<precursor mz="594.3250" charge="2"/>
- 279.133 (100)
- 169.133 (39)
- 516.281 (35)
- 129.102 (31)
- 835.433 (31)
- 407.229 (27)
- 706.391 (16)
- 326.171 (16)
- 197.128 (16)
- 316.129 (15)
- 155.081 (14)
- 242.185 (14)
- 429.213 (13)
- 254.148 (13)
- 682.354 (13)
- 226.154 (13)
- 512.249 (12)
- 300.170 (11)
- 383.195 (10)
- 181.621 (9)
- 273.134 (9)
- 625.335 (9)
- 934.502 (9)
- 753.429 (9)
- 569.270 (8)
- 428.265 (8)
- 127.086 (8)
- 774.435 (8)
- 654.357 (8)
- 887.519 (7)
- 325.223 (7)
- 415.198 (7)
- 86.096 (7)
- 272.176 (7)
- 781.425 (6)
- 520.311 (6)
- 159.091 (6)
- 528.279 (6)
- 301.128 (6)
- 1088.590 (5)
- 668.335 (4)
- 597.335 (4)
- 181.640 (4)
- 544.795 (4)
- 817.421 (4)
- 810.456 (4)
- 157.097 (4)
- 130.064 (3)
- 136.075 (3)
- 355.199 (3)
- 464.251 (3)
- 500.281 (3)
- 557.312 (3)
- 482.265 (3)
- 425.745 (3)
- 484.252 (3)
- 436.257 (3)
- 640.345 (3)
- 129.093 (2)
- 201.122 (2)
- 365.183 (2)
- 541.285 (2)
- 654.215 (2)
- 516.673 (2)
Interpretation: VGPVEWLKPY (99%)
Error: -2.7 ppm
Cleavages seen: 8 of 9
Peptide ends: one end was not made by the enzyme
Order not shown by the fragments: P9-Y10
Fragment matches:
279.133 → y2+
407.229 → y3+
520.311 → y4+
706.391 → y5+
835.433 → y6+
934.502 → y7+
516.281 → y8++
1088.590 → y9+
544.795 → y9++
157.097 → b2+
254.148 → b3+
482.265 → b5+
668.335 → b6+
781.425 → b7+
817.421 → y6-H2O+
464.251 → b5-H2O+
129.102 → a2+
226.154 → a3+
640.345 → a6+
753.429 → a7+
127.086 → internal-GP-CO
155.081 → internal-GP
169.133 → internal-PV-CO
197.128 → internal-PV
242.185 → internal-LK
272.176 → internal-WL-CO
300.170 → internal-WL
316.129 → internal-EW
326.171 → internal-PVE
383.195 → internal-GPVE
415.198 → internal-VEW
428.265 → internal-WLK
429.213 → internal-EWL
512.249 → internal-PVEW
528.279 → internal-VEWL
625.335 → internal-PVEWL
86.096 → imm L/I
136.075 → imm Y
159.091 → imm W

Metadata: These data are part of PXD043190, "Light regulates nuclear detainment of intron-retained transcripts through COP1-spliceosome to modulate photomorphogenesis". The sample was obtained from Arabidopsis thaliana. The sample: genotype: DCS1 overexpression (YFP tag); treatment: immunoprecipitation bait DCS1 (YFP tag). The proteins were cleaved with trypsin. Mass spectrometer Orbitrap Fusion, fragmentation HCD.